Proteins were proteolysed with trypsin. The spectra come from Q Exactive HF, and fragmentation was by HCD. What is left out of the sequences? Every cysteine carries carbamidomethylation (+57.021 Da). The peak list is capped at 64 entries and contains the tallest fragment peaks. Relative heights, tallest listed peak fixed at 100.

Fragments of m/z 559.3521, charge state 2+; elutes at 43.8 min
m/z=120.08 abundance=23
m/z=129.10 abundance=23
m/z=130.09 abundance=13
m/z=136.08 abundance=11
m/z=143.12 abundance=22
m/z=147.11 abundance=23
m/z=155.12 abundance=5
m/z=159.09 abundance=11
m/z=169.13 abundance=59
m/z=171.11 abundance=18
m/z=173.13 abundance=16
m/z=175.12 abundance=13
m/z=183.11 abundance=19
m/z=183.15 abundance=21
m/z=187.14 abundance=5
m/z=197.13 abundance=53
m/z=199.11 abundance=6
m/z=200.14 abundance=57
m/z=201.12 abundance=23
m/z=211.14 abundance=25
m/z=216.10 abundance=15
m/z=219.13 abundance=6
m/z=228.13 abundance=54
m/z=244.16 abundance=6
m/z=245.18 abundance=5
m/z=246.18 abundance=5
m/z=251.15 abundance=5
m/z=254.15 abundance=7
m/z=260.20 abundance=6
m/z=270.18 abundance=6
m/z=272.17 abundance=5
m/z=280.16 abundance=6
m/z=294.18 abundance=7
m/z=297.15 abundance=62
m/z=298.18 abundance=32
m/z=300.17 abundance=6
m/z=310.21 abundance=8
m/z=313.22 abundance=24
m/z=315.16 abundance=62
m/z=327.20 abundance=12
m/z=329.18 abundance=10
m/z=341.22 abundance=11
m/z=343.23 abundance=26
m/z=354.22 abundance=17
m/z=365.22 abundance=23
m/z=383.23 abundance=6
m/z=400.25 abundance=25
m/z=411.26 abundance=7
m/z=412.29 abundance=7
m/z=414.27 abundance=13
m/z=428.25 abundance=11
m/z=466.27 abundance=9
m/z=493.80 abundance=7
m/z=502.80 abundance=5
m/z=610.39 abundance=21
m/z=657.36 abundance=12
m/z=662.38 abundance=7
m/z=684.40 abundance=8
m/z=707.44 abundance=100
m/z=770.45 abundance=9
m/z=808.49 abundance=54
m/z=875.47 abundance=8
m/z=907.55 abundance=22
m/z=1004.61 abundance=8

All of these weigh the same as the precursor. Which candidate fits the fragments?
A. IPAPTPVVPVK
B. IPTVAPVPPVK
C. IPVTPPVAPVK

It is C, IPVTPPVAPVK. Compare the matched b and y ions: 7 for A, 11 for B and 14 for C.

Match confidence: confident, 99%
Matched peaks:
m/z 129.10: y1-H2O
m/z 130.09: y1-NH3
m/z 147.11: y1
m/z 183.15: a2
m/z 211.14: b2
m/z 246.18: y2
m/z 280.16: PVT-H2O internal
m/z 294.18: PPV internal
m/z 298.18: PVT internal
m/z 310.21: b3
m/z 343.23: y3
m/z 354.22: y7^2
m/z 365.22: PPVA internal
m/z 411.26: b4
m/z 414.27: y4
m/z 493.80: y10-H2O^2
m/z 502.80: y10^2
m/z 610.39: y6
m/z 707.44: y7
m/z 808.49: y8
m/z 907.55: y9
m/z 1004.61: y10